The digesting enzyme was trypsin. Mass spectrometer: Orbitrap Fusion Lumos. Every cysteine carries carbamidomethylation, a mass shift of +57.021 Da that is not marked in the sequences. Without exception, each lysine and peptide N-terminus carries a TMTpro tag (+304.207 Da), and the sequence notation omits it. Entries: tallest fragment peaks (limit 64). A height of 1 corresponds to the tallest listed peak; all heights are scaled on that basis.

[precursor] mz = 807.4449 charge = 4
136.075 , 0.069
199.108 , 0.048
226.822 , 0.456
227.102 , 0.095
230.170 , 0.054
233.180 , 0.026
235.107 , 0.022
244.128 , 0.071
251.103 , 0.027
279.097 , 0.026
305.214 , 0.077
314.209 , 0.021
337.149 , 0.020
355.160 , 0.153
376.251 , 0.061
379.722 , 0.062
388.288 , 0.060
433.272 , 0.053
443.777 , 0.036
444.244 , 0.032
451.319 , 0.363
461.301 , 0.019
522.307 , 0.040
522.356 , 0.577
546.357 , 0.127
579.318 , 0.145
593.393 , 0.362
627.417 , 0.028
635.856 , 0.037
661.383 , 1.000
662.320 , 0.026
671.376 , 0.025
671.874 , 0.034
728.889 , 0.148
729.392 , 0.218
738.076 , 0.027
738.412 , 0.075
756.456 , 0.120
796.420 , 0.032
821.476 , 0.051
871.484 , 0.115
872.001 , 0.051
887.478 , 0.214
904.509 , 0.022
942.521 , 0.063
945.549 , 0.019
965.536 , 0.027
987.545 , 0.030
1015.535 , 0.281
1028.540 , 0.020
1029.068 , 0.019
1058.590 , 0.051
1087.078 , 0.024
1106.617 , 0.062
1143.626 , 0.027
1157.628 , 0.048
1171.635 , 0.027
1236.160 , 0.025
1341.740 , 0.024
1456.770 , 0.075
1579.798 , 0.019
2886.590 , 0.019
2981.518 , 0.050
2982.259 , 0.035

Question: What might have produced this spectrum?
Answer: AGLDPEQPPKTWQDLADYAAK (0.99)

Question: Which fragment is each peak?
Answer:
136.075 Imm-Y
199.108 int. PE-CO
227.102 int. PE
235.107 int. YA
251.103 int. DY-CO
279.097 int. DY
305.214 whole tag
337.149 int. PEQ-H2O
355.160 int. PEQ
376.251 b1
433.272 b2
451.319 y1
522.356 y2
546.357 b3
593.393 y3
627.417 int. PPK
661.383 b4
738.076 y14 3+
756.456 y4
821.476 b10 2+
871.484 y5
872.001 b11 2+
887.478 b6
942.521 y6
945.549 int. PKTWQ
987.545 a7
1015.535 b7
1029.068 b13 2+
1106.617 y14 2+
1236.160 b17 2+

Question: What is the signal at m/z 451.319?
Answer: Peak m/z 451.319 -> y1: the last residue (K), charge 1+.

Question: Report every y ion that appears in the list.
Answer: y1, y2, y3, y4, y5, y6 and y14.

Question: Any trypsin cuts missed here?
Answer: Missed cleavages: 1; C-terminal to K10.